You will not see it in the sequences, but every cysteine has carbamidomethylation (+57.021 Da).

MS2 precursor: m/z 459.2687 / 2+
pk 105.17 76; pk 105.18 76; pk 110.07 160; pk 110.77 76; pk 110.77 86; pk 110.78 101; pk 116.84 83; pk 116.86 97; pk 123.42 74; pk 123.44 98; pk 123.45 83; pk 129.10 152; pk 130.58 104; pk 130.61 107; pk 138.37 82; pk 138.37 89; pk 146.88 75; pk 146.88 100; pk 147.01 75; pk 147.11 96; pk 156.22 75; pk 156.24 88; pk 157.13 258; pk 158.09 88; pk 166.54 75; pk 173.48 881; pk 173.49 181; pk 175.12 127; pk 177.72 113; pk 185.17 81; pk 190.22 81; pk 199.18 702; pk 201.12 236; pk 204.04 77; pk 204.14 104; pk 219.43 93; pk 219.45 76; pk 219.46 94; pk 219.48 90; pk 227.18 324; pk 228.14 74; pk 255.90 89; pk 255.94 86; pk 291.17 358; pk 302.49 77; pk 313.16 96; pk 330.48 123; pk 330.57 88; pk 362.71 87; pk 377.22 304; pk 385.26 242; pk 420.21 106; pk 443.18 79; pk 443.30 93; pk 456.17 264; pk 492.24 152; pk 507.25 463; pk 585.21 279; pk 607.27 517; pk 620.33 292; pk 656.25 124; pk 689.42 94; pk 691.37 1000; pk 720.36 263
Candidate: LLAISESGK, very high, 99%
Modifications: none
Calculated monoisotopic mass: 916.5229 Da
Mass error: -0.1 ppm
Intensity explained: 32%
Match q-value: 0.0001
Protein's organism: Nitratidesulfovibrio vulgaris
Neutral mass: 916.523 Da
Residues whose order the peaks leave open: none
Fragment ions:
ion	m/z
y1-18	129.10
y1	147.11
a2	199.18
y2	204.14
b2	227.18
y3	291.17
y4	420.21
y5	507.25
y6	620.33
y7	691.37

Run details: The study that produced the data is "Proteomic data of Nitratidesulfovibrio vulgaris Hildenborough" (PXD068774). The sample under study is from Nitratidesulfovibrio vulgaris str. Hildenborough. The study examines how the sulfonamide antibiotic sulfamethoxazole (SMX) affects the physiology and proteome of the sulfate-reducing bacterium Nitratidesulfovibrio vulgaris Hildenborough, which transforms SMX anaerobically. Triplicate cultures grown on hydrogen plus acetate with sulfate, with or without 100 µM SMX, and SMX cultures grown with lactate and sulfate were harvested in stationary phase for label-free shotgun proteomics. Conditions of this sample: strain: Hildenborough DSM 644; material: whole cell pellet; treatment: no sulfamethoxazole; dose: 0 µM; medium: hydrogen, acetate, sulfate; time: day 31, late stationary phase; extract: tryptic digest of crude extract. Proteins were subjected to digestion with trypsin. Data were collected with HCD fragmentation on Orbitrap Fusion.